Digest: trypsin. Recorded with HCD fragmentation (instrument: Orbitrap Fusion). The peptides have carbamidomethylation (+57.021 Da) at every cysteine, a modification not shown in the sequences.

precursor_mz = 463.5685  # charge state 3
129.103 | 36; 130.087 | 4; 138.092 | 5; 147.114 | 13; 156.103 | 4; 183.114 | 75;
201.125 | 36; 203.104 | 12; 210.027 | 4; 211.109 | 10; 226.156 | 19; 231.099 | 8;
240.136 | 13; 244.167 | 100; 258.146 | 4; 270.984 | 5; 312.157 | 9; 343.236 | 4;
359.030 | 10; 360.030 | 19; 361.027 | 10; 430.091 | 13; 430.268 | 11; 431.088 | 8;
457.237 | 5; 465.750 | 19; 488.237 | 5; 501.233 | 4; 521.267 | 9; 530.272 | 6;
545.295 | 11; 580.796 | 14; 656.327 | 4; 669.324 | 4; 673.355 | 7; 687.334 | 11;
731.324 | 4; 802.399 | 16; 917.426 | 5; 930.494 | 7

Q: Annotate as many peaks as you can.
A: y1 +K at 147.114, y2 +P at 244.167, y3 +V at 343.236, y4 +S at 430.268, y5 +D at 545.295, y6 +Q at 673.355, y7 +E at 802.399, y8 +K at 930.494, y8 2+ at 465.750, y9 2+ +E at 530.272, y10 2+ +T at 580.796, y1-H2O at 129.103, y1-NH3 at 130.087, y2-H2O at 226.156, y6-NH3 at 656.327, y8-NH3 2+ at 457.237, y9-H2O 2+ at 521.267, b2-H2O at 211.109, b3-H2O at 312.157, a2 at 201.125, TE-CO internal at 203.104, TE internal at 231.099, EK-H2O internal at 240.136, EK internal at 258.146, TEKE internal at 488.237, KEQD internal at 501.233

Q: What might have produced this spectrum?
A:
- EVTEKEQDSVPK - 99%

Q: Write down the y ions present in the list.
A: y1, y2, y3, y4, y5, y6, y7, y8, y9 and y10.

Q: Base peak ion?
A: mz=244.167; ion=y2; description=the last 2 residues (PK), charge 1+

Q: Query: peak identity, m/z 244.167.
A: You are looking at y2 at m/z 244.167, which corresponds to the last 2 residues (PK), charge 1+.

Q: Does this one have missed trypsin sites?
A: 1, on the C-terminal side of K5.